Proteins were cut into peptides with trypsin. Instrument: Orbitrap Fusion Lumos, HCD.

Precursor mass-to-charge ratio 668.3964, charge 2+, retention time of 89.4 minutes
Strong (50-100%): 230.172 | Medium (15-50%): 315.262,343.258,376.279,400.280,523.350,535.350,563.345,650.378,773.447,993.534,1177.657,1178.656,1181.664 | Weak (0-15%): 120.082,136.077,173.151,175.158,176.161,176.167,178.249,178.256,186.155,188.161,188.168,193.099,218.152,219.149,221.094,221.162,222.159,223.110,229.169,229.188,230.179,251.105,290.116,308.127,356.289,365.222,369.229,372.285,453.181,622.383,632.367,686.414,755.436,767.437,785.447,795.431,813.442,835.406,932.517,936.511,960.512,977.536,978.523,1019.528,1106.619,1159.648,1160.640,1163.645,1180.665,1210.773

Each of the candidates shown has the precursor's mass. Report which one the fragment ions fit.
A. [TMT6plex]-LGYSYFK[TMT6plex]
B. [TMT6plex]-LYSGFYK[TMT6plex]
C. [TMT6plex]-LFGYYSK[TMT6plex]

A, which is [TMT6plex]-LGYSYFK[TMT6plex]. The counts of b and y ions that match are 12 for A, 6 for B and 4 for C.

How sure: secure
Peak annotations: 230.172 cleaved tag, 376.279 y1, 993.534 y6, 650.378 b4, 400.280 b2, 523.350 y2, 315.262 a1, 535.350 a3, 563.345 b3, 343.258 b1, 773.447 y4, 785.447 a5, 813.442 b5, 686.414 y3, 136.077 imm Y, 622.383 a4, 960.512 b6, 932.517 a6, 936.511 y5, 632.367 b4-H2O, 308.127 internal GYS, 193.099 internal GY-CO, 795.431 b5-H2O, 223.110 internal YS-CO, 120.082 imm F, 221.094 internal GY, 372.285 a2, 290.116 internal GYS-H2O, 251.105 internal YS, 755.436 y4-H2O